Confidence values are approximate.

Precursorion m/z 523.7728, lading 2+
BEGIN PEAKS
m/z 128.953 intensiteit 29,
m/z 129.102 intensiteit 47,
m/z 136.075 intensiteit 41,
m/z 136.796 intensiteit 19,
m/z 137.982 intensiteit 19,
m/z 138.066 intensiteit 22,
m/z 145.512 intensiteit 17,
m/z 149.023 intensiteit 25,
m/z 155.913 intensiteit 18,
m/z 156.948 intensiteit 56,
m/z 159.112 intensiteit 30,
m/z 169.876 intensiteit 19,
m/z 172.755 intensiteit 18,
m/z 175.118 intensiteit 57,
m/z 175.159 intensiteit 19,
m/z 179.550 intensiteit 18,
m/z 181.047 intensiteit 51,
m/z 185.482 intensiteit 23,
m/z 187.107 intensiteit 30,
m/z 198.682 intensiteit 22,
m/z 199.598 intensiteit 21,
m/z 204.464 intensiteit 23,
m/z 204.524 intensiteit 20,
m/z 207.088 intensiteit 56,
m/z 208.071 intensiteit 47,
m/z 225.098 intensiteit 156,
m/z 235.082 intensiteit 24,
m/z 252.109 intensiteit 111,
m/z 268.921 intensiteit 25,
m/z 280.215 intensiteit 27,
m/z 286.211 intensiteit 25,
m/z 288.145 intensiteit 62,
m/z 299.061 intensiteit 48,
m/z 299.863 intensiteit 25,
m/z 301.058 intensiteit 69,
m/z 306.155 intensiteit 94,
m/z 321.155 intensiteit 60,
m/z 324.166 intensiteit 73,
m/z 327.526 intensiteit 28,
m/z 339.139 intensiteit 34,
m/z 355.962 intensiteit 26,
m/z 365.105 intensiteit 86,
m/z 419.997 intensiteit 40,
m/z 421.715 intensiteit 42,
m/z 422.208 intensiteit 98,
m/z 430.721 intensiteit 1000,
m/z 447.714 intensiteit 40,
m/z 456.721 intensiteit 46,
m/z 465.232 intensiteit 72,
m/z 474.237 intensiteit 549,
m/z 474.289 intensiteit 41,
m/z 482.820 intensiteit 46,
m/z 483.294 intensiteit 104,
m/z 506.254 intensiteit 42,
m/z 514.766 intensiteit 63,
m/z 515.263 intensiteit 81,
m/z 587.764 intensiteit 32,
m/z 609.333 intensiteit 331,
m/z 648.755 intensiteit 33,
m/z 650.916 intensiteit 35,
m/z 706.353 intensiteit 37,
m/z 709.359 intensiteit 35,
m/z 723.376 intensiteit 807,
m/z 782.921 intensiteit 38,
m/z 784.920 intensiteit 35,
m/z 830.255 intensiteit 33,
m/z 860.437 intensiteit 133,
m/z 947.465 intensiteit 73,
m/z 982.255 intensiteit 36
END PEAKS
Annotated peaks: 175.118 [y1 +R], 609.333 [y5], 723.376 [y6 +N], 860.437 [y7 +H], 430.721 [y7++], 947.465 [y8 +S], 474.237 [y8++], 187.107 [b2 +VS], 324.166 [b3 +H], 709.359 [b7], 321.155 [y2-NH3], 706.353 [y6-NH3], 421.715 [y7-H2O++], 422.208 [y7-NH3++], 465.232 [y8-H2O++], 306.155 [b3-H2O], 159.112 [a2], 514.766 [parent-H2O++], 515.263 [parent-NH3++], 207.088 [internal SH-H2O], 225.098 [internal SH], 252.109 [internal HN], 339.139 [internal SHN], 136.075 [immonium Y]
Peptide call: VSHNSAIYR, probability 99%
Modifications: none
Molecular formula: C45H71N15O14
Matched intensity: 72%
Bonds covered: 6 of 8
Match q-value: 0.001
Neutral mass: 1045.531 Da
Residues whose order the peaks leave open: S5-I7

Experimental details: Species of origin: Candida albicans. Recorded for this sample: strain: SC5314; material: biofilm-derived extracellular vesicles; medium: RPMI 1640 with HEPES; time: 48 h biofilm growth. Digestion enzyme: trypsin. Measured on Q Exactive HF.